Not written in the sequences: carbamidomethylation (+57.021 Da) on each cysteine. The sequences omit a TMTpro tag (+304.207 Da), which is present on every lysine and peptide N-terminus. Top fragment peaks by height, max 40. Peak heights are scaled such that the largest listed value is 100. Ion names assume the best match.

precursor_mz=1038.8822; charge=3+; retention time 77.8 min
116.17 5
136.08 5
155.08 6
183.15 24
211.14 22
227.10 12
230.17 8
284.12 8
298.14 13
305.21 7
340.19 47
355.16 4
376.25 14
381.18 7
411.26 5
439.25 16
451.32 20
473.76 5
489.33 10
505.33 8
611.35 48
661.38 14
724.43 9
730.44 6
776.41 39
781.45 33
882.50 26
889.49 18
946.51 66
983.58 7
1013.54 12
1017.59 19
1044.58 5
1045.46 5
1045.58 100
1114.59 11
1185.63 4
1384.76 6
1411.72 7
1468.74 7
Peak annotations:
| m/z | ion |
|---|---|
| 451.32 | y1 |
| 611.35 | y2 |
| 724.43 | y3 |
| 781.45 | y4 |
| 882.50 | y5 |
| 1013.54 | y6 |
| 1114.59 | y7 |
| 1185.63 | y8 |
| 1411.72 | y10 |
| 1468.74 | y11 |
| 376.25 | b1 |
| 489.33 | b2 |
| 661.38 | b4 |
| 776.41 | b5 |
| 889.49 | b6 |
| 946.51 | b7 |
| 1045.58 | b8 |
| 1384.76 | b11 |
| 1017.59 | a8 |
| 155.08 | int. GP |
| 183.15 | int. PI-CO |
| 211.14 | int. PI |
| 227.10 | int. PE |
| 284.12 | int. GPE |
| 298.14 | int. PEA |
| 340.19 | int. PIE |
| 355.16 | int. GPEA |
| 439.25 | int. VPIE |
| 136.08 | Y immonium |
| 305.21 | cleaved tag |
Call: ALGDDIGVPIEVYGPEATMTGICK, very high
Elemental formula: C125[13C]14H226N28[15N]4O43S2
Backbone bonds with an ion: 18 of 23
Taxon: Arabidopsis thaliana
Measured neutral mass: 3113.625 Da

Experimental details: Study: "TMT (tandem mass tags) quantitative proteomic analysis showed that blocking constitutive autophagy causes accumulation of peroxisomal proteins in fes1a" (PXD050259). The sample derives from Arabidopsis thaliana. Conditions of this sample: material: seedlings; medium: MS solid medium. The digesting enzyme was trypsin. These are HCD spectra acquired on Q Exactive HF.